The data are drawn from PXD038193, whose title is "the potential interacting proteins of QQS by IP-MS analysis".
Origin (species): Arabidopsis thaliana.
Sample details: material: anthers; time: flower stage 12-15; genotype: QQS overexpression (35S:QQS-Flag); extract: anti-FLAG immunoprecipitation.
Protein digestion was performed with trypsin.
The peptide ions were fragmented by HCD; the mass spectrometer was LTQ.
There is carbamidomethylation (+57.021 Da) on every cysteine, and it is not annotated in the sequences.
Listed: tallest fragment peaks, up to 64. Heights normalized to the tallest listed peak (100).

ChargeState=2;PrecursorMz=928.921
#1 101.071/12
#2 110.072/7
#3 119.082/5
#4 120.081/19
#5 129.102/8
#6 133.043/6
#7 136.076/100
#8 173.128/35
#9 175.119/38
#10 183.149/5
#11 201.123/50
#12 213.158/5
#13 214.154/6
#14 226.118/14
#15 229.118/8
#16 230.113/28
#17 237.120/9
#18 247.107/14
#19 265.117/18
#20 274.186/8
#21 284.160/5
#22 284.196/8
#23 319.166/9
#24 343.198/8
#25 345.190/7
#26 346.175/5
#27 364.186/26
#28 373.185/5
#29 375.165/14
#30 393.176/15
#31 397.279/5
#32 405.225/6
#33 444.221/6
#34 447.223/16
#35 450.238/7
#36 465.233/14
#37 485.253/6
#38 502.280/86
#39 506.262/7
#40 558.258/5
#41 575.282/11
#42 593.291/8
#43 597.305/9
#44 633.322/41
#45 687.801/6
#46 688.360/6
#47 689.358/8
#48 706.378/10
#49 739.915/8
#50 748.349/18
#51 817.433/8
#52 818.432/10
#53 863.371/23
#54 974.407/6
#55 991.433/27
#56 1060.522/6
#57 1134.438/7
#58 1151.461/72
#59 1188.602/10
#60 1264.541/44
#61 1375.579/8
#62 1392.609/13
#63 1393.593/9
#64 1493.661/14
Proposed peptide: SLYTQLCQDDMPMVR
Reliability: secure, 99%
Modifications: only the fixed ones
Calculated mass: 1855.8267 Da
Share of listed intensity explained: 80%
Bond coverage: 13 of 14
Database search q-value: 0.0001
Ions assigned:
175.119,y1
274.186,y2
405.225,y3
502.280,y4
633.322,y5
748.349,y6
863.371,y7
991.433,y8
1151.461,y9
1264.541,y10
1392.609,y11
1493.661,y12
201.123,b2
364.186,b3
465.233,b4
593.291,b5
706.378,b6
485.253,y4-NH3
974.407,y8-NH3
1134.438,y9-NH3
1375.579,y11-NH3
687.801,y11-H2O^2
346.175,b3-H2O
447.223,b4-H2O
575.282,b5-H2O
688.360,b6-H2O
173.128,a2
230.113,internal TQ
247.107,internal YT-H2O
265.117,internal YT
343.198,internal TQL
375.165,internal YTQ-H2O
393.176,internal YTQ
506.262,internal LYTQ
101.071,immonium Q
133.043,immonium C(cam)
136.076,immonium Y